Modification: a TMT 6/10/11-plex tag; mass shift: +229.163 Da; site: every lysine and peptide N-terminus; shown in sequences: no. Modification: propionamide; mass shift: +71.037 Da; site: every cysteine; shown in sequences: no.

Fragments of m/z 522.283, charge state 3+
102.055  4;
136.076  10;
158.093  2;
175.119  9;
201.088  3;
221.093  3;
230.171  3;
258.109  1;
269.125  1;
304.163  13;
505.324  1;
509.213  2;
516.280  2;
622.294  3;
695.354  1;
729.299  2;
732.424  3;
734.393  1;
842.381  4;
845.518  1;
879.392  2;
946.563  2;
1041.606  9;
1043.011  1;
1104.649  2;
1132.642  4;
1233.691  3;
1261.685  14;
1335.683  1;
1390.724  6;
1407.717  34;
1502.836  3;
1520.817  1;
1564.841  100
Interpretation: EKETWEER - 99%
Elemental formula: C63[13C]8H111N15[15N]2O22 | Calculated monoisotopic mass: 1563.8299 Da | From protein: Microtubule-associated protein 1A (Map1a, Q9QYR6) | Species: Mus musculus | Observed mass: 1563.827 Da | Order not shown by the fragments: E1-E3
Explained peaks: 102.055 (immonium E) | 158.093 (y1-NH3+) | 175.119 (y1+) | 230.171 (intact tag) | 304.163 (y2+) | 516.280 (parent-H2O+++) | 845.518 (b3+) | 946.563 (b4+) | 1104.649 (a5+) | 1132.642 (b5+) | 1233.691 (a6+) | 1261.685 (b6+) | 1390.724 (b7+) | 1564.841 (parent+)

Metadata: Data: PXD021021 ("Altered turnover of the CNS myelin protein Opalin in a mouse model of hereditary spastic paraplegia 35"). Sample source (organism): Mus musculus. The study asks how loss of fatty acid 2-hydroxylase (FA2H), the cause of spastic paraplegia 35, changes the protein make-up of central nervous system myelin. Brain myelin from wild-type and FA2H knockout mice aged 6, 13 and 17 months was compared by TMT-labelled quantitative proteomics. Myelin purified from brain by sucrose gradient; acetone precipitation, DTT reduction, acrylamide alkylation, trypsin digestion, TMTsixplex labelling, OFFGEL fractionation (12 fractions), StageTip desalting; Easy-nLC C18 60 min gradient, Orbitrap Velos HCD top10. Sample conditions: material: brain myelin; mixed conditions: wild type and FA2H knockout at 6, 13 and 17 months. Protein cleavage by trypsin. These spectra were measured on LTQ Orbitrap Velos. Fragment m/z values are singly charged equivalents where a charge could be assigned, and as recorded otherwise.